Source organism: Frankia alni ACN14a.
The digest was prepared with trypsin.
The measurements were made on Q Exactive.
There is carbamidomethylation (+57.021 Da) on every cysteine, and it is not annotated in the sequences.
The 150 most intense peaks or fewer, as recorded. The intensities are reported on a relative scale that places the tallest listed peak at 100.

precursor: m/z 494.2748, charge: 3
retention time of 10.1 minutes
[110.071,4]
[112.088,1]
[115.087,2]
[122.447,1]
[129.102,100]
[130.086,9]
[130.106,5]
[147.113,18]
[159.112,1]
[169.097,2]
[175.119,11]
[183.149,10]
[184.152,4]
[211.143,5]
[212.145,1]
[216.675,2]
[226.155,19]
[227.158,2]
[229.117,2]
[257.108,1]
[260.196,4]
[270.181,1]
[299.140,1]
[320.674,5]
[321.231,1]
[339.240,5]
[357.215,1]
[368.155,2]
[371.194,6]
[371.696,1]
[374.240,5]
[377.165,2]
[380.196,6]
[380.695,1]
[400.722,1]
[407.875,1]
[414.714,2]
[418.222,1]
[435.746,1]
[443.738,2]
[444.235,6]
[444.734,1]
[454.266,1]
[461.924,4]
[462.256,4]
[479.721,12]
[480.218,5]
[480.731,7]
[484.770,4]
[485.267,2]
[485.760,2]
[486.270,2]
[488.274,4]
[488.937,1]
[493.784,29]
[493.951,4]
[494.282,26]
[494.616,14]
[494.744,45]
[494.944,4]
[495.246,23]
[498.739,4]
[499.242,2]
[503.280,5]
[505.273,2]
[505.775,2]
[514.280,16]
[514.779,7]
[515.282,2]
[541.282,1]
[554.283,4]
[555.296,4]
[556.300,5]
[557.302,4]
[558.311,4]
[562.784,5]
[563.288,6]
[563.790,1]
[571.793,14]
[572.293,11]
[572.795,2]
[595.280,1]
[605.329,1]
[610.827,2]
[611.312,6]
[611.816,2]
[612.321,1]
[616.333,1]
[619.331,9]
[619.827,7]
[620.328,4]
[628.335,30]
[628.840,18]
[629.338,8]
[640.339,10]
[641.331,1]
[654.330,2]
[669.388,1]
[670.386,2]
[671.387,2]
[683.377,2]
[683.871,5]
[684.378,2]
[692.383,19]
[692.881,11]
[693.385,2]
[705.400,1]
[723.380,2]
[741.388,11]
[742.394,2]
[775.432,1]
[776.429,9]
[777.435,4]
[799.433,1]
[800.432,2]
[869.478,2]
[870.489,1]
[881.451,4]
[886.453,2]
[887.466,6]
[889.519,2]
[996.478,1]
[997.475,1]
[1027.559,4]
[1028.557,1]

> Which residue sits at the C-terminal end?
Lysine [K].

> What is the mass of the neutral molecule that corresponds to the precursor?
With 1.00728 as the proton mass, (m/z − 1.00728) × 3 = 1479.803 Da.

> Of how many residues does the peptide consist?
The peptide has 13 residues.

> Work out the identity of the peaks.
y1 +K	147.11
y2 +L	260.20
y3 +N	374.24
y4 +E	503.28
y5 +H	640.34
y5^2+	320.67
y6 +T	741.39
y6^2+	371.19
y7 +K	869.48
y9 +GT	1027.56
y9^2+	514.28
y10^2+ +D	571.79
y11^2+ +L	628.34
y12^2+ +K	692.38
y12^3+	461.92
b2 +PK	226.16
b3 +L	339.24
b4 +D	454.27
b11^2+	611.31
y1-18	129.10
y1-17	130.09
y3-17	357.22
y6-18	723.38
y9-18^2+	505.27
y10-18^2+	562.78
y10-17^2+	563.29
y11-18^2+	619.33
y12-18^2+	683.38
y12-17^2+	683.87
b3-18	321.23
parent-18^3+	488.27
int. LD	229.12
int. THE	368.16
imm. H	110.07
y1-18 13C	130.11
b2 13C	227.16
y6^2+ 13C	371.70
y12^3+ 13C	462.26
y9-18^2+ 13C	505.78
y9^2+ 13C	514.78
y9^2+ 13C2	515.28
y10-17^2+ 13C	563.79
y10^2+ 13C	572.29
y10^2+ 13C2	572.80
b11^2+ 13C	611.82
b11^2+ 13C2	612.32
y11^2+ 13C	628.84
y11^2+ 13C2	629.34
y12-17^2+ 13C	684.38
y12^2+ 13C	692.88
y12^2+ 13C2	693.39
y6 13C	742.39
y9 13C	1028.56

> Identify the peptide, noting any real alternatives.
PKLDGTKTHENLK
Reliability: confident, 99%